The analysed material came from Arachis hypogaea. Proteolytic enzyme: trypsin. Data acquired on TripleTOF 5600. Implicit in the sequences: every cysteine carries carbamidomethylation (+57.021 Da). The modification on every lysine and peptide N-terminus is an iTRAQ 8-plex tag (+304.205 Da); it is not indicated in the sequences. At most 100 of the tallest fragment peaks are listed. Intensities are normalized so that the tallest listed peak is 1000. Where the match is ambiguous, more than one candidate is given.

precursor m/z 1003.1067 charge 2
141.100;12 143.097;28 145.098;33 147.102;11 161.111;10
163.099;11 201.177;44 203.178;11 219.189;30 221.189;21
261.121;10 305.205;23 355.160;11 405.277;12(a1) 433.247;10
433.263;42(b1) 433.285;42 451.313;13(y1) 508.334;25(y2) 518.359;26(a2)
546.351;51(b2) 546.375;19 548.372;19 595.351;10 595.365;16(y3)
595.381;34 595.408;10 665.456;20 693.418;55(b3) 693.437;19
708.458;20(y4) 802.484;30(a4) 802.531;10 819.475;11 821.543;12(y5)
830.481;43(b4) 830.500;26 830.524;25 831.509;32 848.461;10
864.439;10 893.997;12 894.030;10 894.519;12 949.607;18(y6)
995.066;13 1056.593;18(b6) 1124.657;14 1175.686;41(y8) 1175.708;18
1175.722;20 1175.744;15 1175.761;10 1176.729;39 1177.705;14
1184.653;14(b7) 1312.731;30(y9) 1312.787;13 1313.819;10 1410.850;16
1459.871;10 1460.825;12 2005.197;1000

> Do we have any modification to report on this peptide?
No, none.

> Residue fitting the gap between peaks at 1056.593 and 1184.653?
Measured gap 128.060 versus residue mass 128.059: a match to glutamine (Q).

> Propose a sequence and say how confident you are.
{"QLFHPEQLISGK": "confident"}

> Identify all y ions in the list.
y1, y2, y3, y4, y5, y6, y8 and y9.

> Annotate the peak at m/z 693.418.
mz=693.418; ion=b3; description=the first 3 residues (QLF), charge 1+